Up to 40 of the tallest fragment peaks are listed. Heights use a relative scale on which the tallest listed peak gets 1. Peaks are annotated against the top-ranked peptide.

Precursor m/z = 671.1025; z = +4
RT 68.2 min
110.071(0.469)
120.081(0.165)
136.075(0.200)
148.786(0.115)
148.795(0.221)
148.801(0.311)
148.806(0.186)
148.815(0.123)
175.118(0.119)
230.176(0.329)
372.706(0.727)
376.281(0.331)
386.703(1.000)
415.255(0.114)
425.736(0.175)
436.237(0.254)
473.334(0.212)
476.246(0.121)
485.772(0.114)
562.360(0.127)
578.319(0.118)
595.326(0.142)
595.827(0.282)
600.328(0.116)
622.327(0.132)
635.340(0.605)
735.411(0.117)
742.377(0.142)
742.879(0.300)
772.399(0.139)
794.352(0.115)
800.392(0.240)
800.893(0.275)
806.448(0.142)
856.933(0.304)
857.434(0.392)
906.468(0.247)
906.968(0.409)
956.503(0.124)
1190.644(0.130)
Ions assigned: 376.281 y1, 473.334 y2, 595.326 y9²⁺, 742.377 y11²⁺, 415.255 b2, 578.319 b3, 635.340 b4, 772.399 b5, 386.703 b5²⁺, 436.237 b6²⁺, 485.772 b7²⁺, 110.071 immonium H, 136.075 immonium Y
Proposed peptide: [+229.1629]-GQYGHVVIDMYPLEPGSNPK[+229.1629] plus a sodium ion in place of a proton (+21.982 Da), site not determined
Chance of being right: 0.90
From protein: Elongation factor G (fusA, P0A6N0)
Location: 513-532
Species: Escherichia coli
Observed mass: 2680.381 Da

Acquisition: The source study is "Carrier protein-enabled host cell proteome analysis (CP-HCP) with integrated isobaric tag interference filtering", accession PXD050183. Sampled organism(s): Escherichia coli. Sample conditions: strain: DH5-alpha; material: cell lysate digest; medium: LB broth. The peptides come from proteins digested with trypsin. Instrument = Orbitrap Fusion; fragmentation = HCD.